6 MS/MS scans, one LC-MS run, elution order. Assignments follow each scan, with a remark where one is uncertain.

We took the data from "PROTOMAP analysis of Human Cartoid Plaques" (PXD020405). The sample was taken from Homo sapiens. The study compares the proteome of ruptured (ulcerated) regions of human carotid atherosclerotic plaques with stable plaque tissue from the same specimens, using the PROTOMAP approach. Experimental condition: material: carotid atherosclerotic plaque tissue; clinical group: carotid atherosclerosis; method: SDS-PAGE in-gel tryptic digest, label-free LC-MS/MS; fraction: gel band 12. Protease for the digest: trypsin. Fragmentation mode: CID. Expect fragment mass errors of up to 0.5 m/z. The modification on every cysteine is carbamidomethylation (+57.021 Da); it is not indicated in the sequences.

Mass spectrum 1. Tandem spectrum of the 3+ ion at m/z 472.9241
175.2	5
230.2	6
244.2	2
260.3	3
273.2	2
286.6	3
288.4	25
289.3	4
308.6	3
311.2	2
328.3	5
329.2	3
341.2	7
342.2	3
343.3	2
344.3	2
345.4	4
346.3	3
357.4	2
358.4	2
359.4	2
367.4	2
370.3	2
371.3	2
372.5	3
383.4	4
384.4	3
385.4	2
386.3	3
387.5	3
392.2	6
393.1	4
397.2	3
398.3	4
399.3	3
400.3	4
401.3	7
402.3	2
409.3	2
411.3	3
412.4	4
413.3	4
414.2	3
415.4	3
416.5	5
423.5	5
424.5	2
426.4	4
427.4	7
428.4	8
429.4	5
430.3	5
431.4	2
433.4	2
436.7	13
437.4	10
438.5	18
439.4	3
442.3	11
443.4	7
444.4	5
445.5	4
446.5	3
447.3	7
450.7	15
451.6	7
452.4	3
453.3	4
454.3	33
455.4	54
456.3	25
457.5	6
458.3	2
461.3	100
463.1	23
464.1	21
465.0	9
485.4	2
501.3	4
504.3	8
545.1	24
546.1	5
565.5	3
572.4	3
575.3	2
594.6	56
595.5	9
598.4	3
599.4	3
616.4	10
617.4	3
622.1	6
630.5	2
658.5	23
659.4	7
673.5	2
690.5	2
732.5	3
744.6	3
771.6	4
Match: TQVSTQAEQLRR (fair, 75%); RTQVSTQAEQLR (speculative, 15%)
Different peptides fit this precursor.
Explained peaks (first sequence): 594.6 (y10++), 545.1 (y9++), 658.5 (y11++), 450.7 (y7++), 175.2 (y1+), 572.4 (y4+)

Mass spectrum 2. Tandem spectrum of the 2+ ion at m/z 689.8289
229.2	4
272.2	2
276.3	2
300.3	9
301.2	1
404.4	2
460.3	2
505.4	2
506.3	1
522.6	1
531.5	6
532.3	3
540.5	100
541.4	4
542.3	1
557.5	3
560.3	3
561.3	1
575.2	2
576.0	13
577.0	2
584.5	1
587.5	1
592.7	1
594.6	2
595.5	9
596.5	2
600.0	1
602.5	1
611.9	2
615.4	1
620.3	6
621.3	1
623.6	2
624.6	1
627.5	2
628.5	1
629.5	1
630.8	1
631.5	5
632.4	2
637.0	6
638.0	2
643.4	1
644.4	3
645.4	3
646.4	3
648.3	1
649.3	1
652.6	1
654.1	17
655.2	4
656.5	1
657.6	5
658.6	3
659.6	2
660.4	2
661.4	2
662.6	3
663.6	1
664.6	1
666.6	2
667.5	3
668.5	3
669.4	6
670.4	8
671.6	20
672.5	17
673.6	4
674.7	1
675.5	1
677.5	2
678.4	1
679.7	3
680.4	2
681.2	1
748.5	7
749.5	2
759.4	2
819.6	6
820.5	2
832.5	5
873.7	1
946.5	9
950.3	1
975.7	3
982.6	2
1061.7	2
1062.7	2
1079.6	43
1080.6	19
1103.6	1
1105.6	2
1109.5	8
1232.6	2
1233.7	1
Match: [Formyl]-SLAPYAQDTQEK (good, 85%)
Explained peaks: 540.5 (y9++), 1079.6 (y9+), 1080.6 (y9+ 13C), 576.0 (y10++), 300.3 (b3+), 748.5 (y6+), 620.3 (y5+), 819.6 (y7+), 631.5 (b6+), 229.2 (b2+), 560.3 (b5+), 975.7 (b9+), 759.4 (b7+), 820.5 (y7+ 13C), 276.3 (y2+), 749.5 (y6+ 13C), 632.4 (b6+ 13C), 561.3 (b5+ 13C), 621.3 (y5+ 13C)

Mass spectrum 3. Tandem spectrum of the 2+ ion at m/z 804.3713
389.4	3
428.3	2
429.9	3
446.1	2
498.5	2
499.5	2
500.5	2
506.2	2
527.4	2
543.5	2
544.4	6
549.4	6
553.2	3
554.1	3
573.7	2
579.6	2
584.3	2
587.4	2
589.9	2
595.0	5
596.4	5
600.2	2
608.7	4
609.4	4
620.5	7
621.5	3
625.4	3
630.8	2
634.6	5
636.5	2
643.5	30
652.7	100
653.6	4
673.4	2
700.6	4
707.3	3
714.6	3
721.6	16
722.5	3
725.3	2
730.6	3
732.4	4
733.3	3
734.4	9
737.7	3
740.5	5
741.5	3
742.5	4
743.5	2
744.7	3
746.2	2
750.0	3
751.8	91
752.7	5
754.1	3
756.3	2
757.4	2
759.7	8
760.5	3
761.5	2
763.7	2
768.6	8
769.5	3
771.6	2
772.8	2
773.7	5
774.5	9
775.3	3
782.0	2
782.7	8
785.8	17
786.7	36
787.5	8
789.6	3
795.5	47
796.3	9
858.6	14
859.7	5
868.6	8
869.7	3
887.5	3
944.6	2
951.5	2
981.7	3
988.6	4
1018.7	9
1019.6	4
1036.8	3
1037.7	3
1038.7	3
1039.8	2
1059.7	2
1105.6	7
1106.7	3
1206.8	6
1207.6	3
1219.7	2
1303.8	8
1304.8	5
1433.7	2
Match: [Formyl]-LYPTSCHTACTLR (good, 85%)
Explained peaks: 652.7 (y11++), 795.5 (parent-H2O++), 643.5 (y11-H2O++), 721.6 (y6+), 858.6 (y7+), 1018.7 (y8+), 1303.8 (y11+), 1105.6 (y9+), 620.5 (y5+), 549.4 (y4+), 1206.8 (y10+), 1304.8 (y11+ 13C), 859.7 (y7+ 13C), 732.4 (b6-H2O+), 988.6 (b8+), 1019.6 (y8+ 13C), 1207.6 (y10+ 13C), 1106.7 (y9+ 13C), 621.5 (y5+ 13C), 887.5 (b7+), 389.4 (y3+), 1059.7 (b9+), 1433.7 (b12+), 1219.7 (b10+)

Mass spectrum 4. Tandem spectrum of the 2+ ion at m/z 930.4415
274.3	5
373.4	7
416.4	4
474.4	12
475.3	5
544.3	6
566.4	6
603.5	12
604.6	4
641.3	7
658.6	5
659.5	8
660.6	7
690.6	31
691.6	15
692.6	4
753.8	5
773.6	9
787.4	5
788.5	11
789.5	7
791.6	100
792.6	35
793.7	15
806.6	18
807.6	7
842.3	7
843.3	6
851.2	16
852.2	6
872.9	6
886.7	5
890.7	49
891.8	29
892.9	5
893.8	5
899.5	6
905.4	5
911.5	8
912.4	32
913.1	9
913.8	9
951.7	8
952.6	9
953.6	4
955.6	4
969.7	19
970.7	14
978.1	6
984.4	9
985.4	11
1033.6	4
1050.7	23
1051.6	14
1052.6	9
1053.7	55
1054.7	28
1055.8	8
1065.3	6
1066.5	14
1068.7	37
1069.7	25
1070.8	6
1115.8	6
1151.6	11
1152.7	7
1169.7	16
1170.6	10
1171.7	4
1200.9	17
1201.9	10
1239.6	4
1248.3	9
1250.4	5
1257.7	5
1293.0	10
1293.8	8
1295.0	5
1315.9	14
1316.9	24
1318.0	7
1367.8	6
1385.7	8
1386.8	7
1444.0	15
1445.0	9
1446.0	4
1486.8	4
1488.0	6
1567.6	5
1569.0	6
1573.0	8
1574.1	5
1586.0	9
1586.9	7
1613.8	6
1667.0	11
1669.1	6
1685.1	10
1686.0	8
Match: GTQEQDFYVTSETVVR via the M+1 peak (good, 90%)
Explained peaks: 791.6 (y7+), 1053.7 (y9+), 890.7 (y8+), 1068.7 (b9+), 792.6 (y7+ 13C), 690.6 (y6+), 891.8 (y8+ 13C), 1054.7 (y9+ 13C), 1069.7 (b9+ 13C), 1050.7 (b9-H2O+), 969.7 (b8+), 806.6 (b7+), 1200.9 (y10+), 851.2 (y14++), 1169.7 (b10+), 1444.0 (y12+), 691.6 (y6+ 13C), 1315.9 (y11+), 970.7 (b8+ 13C), 474.4 (y4+), 603.5 (y5+), 1151.6 (b10-H2O+), 788.5 (b7-H2O+), 1667.0 (b15-H2O+), 1170.6 (b10+ 13C), 1201.9 (y10+ 13C), 1685.1 (b15+), 773.6 (y7-H2O+), 1586.0 (b14+), 1445.0 (y12+ 13C), 952.6 (b8-NH3+), 1385.7 (b12+), 1686.0 (b15+ 13C), 659.5 (b6+), 951.7 (b8-H2O+), 1573.0 (y13+), 373.4 (y3+), 1586.9 (b14+ 13C), 807.6 (b7+ 13C), 1386.8 (b12+ 13C), 544.3 (b5+), 1569.0 (b14-NH3+), 1367.8 (b12-H2O+), 274.3 (y2+), 1574.1 (y13+ 13C), 475.3 (y4+ 13C), 658.6 (y11++), 1486.8 (b13+), 416.4 (b4+), 953.6 (b8-NH3+ 13C), 604.6 (y5+ 13C)

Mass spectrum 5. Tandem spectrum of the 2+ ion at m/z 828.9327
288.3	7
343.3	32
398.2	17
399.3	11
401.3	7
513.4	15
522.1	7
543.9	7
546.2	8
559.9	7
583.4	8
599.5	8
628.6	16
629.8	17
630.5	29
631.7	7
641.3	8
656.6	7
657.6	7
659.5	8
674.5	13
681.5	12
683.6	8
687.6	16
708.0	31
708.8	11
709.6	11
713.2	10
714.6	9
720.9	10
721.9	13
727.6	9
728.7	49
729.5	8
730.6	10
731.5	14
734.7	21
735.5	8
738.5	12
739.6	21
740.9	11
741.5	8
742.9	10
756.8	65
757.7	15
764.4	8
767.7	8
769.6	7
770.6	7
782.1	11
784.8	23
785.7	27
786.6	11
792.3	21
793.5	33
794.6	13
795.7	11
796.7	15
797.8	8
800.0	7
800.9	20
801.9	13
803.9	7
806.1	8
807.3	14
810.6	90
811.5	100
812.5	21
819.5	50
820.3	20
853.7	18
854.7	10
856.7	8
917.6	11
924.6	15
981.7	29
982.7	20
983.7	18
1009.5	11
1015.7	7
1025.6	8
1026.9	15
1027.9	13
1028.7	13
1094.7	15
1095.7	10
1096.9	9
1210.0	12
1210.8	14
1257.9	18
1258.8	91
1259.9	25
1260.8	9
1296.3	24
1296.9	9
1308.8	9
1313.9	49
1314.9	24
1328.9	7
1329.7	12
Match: TVM[Oxidation]VNIENPEGIPVK via the M+1 peak (tentative, 55%); TVM[Oxidation]VNIEN[Deamidated]PEGIPVK (speculative, 10%)
The 1 Da shift has two readings: isotope or deamidation.
Explained peaks (first sequence): 819.5 (parent-H2O++), 1313.9 (b12+), 728.7 (y13++), 343.3 (y3+), 1314.9 (b12+ 13C), 739.6 (y7+), 853.7 (y8+), 513.4 (y5+), 674.5 (b6+), 917.6 (b8+), 854.7 (y8+ 13C), 1308.8 (y12+), 657.6 (b6-NH3+), 656.6 (b6-H2O+)

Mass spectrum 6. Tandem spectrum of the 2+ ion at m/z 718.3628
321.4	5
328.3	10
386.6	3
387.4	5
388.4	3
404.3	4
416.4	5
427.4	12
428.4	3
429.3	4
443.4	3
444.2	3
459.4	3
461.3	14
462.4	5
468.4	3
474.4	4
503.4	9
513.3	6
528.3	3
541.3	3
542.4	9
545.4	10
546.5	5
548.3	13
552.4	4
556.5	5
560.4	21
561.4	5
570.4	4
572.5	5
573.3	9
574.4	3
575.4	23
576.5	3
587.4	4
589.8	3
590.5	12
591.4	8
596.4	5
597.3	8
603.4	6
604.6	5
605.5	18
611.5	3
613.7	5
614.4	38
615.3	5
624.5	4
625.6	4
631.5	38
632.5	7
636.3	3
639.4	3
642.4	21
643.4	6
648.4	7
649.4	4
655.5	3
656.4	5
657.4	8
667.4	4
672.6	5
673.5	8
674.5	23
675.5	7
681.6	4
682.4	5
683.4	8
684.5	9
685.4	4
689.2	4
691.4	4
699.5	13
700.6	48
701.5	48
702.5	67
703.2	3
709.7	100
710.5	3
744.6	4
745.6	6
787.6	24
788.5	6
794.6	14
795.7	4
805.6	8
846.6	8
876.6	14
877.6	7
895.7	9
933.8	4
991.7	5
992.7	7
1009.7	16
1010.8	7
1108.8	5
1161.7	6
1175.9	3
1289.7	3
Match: [Formyl]-LGEVNTYAGDLQK (good, 85%)
Explained peaks: 709.7 (parent-H2O++), 631.5 (y6+), 614.4 (y6-NH3+ or a6+), 787.6 (b7-H2O+), 560.4 (y5+), 642.4 (b6+), 1009.7 (y9+), 876.6 (b8+), 794.6 (y7+), 427.4 (b4+), 328.3 (b3+), 503.4 (y4+), 895.7 (y8+), 542.4 (y5-H2O+), 805.6 (b7+), 992.7 (y9-NH3+), 632.5 (y6+ 13C), 1010.8 (y9+ 13C), 643.4 (b6+ 13C), 513.3 (a5+), 1161.7 (b11+), 561.4 (y5+ 13C), 1108.8 (y10+), 624.5 (b6-H2O+), 795.7 (y7+ 13C), 541.3 (b5+), 428.4 (b4+ 13C), 1289.7 (b12+)